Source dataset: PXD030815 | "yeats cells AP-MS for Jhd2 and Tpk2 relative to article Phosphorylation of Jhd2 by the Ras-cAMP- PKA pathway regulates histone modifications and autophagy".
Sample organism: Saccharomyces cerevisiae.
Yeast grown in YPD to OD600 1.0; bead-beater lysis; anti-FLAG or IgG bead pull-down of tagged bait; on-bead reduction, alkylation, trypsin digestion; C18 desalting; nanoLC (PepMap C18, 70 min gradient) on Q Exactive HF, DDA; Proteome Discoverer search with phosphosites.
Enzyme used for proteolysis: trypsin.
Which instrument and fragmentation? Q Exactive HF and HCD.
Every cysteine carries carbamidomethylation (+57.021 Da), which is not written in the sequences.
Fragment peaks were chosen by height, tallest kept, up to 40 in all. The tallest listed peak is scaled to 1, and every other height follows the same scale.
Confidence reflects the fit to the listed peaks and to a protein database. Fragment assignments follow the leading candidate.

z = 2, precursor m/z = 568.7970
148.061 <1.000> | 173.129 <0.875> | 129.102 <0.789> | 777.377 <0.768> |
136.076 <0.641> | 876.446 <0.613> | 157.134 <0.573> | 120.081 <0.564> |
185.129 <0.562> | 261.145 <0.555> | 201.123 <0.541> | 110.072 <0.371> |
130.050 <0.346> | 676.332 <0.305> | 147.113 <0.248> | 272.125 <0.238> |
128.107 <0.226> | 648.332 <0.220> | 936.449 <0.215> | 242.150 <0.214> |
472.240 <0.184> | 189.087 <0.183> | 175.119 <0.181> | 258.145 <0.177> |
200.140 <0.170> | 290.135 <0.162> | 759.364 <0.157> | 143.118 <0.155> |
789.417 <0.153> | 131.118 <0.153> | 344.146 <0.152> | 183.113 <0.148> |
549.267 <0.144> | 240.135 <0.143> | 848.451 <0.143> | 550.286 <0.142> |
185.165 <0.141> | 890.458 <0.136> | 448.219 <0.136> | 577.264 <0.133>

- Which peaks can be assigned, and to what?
  148.061 = y1 | 261.145 = y2 | 201.123 = b2 | 258.145 = b3 | 648.332 = b6 | 777.377 = b7 | 876.446 = b8 | 130.050 = y1-H2O | 183.113 = b2-H2O | 240.135 = b3-H2O | 759.364 = b7-H2O | 173.129 = a2 | 848.451 = a8 | 344.146 = internal DEV | 448.219 = internal GFKD | 472.240 = internal KDEV | 120.081 = imm(F)

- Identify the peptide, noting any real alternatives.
  VTGFKDEVLE
Confidence in the match: 0.99
Other possibilities: none found